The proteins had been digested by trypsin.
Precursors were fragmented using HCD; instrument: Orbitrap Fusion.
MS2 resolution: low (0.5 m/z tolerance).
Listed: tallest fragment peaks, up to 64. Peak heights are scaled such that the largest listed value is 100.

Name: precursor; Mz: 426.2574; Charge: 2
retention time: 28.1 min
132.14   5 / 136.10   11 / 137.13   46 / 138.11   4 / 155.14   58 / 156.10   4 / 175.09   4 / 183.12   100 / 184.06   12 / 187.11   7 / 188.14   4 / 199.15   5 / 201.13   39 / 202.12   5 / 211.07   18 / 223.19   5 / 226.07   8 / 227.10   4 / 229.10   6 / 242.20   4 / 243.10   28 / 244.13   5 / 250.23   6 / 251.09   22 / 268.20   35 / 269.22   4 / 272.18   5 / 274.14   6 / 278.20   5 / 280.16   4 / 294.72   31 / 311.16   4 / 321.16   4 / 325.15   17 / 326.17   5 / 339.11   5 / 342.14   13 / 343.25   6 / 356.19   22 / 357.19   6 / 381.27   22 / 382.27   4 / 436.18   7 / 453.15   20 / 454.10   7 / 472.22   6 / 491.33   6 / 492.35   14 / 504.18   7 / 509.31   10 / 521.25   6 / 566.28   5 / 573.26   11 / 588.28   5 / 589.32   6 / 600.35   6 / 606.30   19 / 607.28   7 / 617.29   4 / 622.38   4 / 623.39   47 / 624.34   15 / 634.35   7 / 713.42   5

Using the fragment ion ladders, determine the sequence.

In neutral form, the 2+ precursor at m/z 426.2574 has a mass of 850.500 Da.

y series | from C-terminus | start H2O + H+ (19.018):
y(n) 155.14: +136.12 = residues not identified by this step
y(n) 268.20: +113.06 = L/I
y(n) 381.27: +113.07 = L/I
y(n) 509.31: +128.04 = K/Q
y(n) 623.39: +114.08 = N
Subtract the last y ion from the whole peptide (MH+): 228.12 = maybe D + L/I, or E + V, or M + P, or N + N; order not shown

From these steps alone: [228.12]N(K/Q)LL[136.12]. Leu and Ile weigh the same, so both are written L.

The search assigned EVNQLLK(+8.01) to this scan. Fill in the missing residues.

- EV: calculated 228.111, observed 228.12
- K(+8.01): calculated 136.109, observed 136.12
Peptide mass: 850.500 Da (calculated).

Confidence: 99%
Identified fragments: 137.13 is y1-H2O, 155.14 is y1, 201.13 is a2, 211.07 is b2-H2O, 229.10 is b2, 250.23 is y2-H2O, 251.09 is y2-NH3, 268.20 is y2, 325.15 is b3-H2O, 381.27 is y3, 382.27 is y3 iso1, 453.15 is b4-H2O, 492.35 is y4-NH3, 509.31 is y4, 566.28 is b5-H2O, 606.30 is y5-NH3, 607.28 is y5-NH3 iso1, 623.39 is y5, 624.34 is y5 iso1